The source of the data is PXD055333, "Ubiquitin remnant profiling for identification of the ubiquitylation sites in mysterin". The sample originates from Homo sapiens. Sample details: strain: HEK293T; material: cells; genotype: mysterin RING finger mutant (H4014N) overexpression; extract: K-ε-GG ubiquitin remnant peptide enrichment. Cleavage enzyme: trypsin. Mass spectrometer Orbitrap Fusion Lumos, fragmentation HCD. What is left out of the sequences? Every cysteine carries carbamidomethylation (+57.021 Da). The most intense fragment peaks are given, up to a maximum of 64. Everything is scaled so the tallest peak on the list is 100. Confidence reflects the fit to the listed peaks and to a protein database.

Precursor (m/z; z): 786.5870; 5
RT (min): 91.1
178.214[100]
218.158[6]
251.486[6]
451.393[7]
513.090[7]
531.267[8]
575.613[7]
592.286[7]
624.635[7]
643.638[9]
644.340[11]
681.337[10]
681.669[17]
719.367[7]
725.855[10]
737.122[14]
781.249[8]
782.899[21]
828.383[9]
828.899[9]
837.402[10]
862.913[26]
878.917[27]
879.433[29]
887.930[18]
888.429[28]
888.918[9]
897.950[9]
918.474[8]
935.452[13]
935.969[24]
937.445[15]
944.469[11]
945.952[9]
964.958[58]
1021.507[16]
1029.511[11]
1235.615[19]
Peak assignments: y4 531.267, y14+++ 575.613, b16+++ 592.286, y15+++ 624.635, y16+++ 643.638, y17+++ 681.337, y17+++ iso1 681.669, y13++ 782.899, b15-NH3++ 828.899, b15++ 837.402, y14++ 862.913, b16-H2O++ 878.917, b16++ 887.930, b16++ iso1 888.429, b8 944.469, y16++ 964.958, y17++ 1021.507, b19++ 1029.511, y10 1235.615
Candidates, best first:
1. MQYHALSLAMHGFSVTLLGFCNSKPHDELLQNNR, fairly confident
Mods: only the fixed ones; Molecular formula: C172H266N50O50S3; Theoretical neutral mass: 3927.8971 Da; Mass error: +0.4 ppm; Matched intensity: 51%; Species: Homo sapiens; Precursor neutral mass: 3927.899 Da